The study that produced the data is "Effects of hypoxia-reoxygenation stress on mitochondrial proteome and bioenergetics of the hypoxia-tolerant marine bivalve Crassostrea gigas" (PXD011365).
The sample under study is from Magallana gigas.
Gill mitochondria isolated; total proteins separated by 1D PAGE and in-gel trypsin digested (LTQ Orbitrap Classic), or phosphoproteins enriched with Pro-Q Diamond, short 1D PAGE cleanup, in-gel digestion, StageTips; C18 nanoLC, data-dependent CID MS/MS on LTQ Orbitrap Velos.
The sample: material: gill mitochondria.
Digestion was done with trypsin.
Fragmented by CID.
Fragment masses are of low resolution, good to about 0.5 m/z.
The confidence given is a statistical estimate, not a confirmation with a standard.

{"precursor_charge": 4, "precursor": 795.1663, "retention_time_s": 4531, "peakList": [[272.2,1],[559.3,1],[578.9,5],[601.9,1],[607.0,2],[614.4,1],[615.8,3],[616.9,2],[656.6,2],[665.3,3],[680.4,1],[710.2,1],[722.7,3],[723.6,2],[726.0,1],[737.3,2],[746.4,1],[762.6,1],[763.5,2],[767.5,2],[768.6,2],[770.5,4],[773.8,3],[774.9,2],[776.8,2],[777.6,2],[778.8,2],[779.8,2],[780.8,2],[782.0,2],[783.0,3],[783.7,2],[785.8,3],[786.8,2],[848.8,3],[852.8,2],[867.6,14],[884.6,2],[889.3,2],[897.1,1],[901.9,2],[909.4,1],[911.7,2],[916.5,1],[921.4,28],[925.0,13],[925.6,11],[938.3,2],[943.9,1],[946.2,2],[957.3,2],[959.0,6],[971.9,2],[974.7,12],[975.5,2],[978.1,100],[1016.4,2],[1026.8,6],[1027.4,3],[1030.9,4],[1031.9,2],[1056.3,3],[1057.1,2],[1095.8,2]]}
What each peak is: 867.6 y15++; 925.0 y16++; 974.7 y17++; 1095.8 y19++; 921.4 y24+++; 959.0 y25+++; 978.1 y26+++; 615.8 b11++
Candidate: VFGIGEEQKELVDPYFVFSFAGKEVQSK
Certainty: 90%
Mods: none | Formula: C149H221N33O44 | Precursor mass error: +9.1 ppm | Backbone bonds with an ion: 7 of 27 | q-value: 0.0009 | Observed mass: 3176.636 Da